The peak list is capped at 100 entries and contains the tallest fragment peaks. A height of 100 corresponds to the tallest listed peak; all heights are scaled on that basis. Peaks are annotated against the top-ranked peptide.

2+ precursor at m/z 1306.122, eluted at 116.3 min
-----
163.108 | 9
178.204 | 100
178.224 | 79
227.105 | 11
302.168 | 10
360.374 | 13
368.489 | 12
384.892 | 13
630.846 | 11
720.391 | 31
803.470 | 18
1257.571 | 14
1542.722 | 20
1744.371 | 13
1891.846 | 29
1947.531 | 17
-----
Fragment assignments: 720.391 [y6], 1257.571 [b10], 1542.722 [b13], 1891.846 [b16]
Best candidate: VREYYFAEAQVADFSDPEFISK
Confidence in the match: 0.60
Neutral mass: 2610.229 Da

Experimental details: Sample from Macaca mulatta. The sample: material: depleted plasma; health: cortical injury of primary motor cortex; time: 14 days after injury (before second infusion). Proteins were subjected to digestion with trypsin. The instrument in this experiment was Orbitrap Fusion Lumos; ions were fragmented by HCD.